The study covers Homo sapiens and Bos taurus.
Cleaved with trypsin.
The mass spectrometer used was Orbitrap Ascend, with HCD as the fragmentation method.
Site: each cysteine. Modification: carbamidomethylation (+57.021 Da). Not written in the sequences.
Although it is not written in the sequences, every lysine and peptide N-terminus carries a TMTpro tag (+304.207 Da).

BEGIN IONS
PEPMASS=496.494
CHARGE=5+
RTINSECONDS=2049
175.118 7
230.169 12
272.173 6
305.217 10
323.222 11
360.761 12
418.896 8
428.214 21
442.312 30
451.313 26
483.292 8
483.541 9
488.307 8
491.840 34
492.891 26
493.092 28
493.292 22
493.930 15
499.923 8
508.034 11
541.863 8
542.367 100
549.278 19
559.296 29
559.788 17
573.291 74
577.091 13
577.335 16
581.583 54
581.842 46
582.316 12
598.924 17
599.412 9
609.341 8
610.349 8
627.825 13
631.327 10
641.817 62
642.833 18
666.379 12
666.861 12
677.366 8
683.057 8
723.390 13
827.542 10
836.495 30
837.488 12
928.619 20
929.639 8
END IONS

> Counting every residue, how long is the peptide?
14 residues long.

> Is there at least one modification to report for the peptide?
Nope.

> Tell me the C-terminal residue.
K, lysine.

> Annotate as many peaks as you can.
  451.313 y1 +K
  442.312 y2 2+ +K
  491.840 y3 2+ +V
  542.367 y4 2+ +T
  549.278 b2 +ED
  573.291 b8 2+
  641.817 b9 2+ +H
  428.214 b9 3+
  492.891 prec-H2O 5+
  493.092 prec-NH3 5+
  493.292 prec-NH3 5+ 13C

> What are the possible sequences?
EDSQRPGAHLTVKK
Est. probability: 0.99

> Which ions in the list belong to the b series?
b2, b8 and b9.

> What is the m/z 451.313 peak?
m/z 451.313 represents y1, namely the last residue (K), charge 1+.

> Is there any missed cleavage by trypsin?
It contains 1, located after K13.